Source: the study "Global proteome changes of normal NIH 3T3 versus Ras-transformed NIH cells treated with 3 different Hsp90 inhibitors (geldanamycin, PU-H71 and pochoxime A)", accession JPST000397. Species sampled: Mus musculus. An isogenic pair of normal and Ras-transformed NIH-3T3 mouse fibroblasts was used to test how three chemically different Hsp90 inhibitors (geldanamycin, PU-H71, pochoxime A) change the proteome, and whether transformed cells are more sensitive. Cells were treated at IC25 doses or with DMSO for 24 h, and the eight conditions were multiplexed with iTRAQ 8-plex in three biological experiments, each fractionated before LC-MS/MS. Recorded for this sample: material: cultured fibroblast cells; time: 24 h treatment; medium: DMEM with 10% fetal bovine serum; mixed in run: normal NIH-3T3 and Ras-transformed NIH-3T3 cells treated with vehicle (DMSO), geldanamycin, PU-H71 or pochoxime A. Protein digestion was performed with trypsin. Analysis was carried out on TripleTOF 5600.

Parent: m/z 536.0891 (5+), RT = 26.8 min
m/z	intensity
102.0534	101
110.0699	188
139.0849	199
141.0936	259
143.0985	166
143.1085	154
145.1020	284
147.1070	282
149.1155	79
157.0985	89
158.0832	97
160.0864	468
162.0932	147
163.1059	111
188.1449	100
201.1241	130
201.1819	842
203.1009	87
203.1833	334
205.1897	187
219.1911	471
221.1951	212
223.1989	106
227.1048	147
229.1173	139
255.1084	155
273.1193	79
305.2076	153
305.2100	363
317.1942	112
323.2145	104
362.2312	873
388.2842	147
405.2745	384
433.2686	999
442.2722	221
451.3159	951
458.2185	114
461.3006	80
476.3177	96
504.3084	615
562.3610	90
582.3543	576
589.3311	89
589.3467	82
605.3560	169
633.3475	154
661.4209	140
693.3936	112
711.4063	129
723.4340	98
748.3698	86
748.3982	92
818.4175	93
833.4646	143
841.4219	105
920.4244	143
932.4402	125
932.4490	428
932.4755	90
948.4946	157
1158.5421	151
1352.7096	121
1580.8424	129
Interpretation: [iTRAQ8plex]-GAAEDGDK[iTRAQ8plex]LDIGNTEMK[iTRAQ8plex]
How sure: very strong
Theoretical neutral mass: 2675.4204 Da
Precursor mass error: -4.2 ppm
Share of listed intensity explained: 44%
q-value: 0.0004
Protein match: B-cell receptor-associated protein 31 (Bcap31, Q61335)
Residues: 160-176
Species: Mus musculus
Observed mass: 2675.409 Da
Residues whose order the peaks leave open: G6-D7, L9-D10, I11-T14
Interpreted peaks: imm. E = 102.0534, GNT-H2O internal = 255.1084, GNT internal = 273.1193, whole tag = 305.2100, b1 = 362.2312, a2 = 405.2745, b2 = 433.2686, y1 = 451.3159, a3 = 476.3177, b3 = 504.3084, y2 = 582.3543, a4 = 605.3560, b4 = 633.3475, y3-H2O = 693.3936, y3 = 711.4063, b5 = 748.3698, b7 = 920.4244, b8 = 1352.7096, b10 = 1580.8424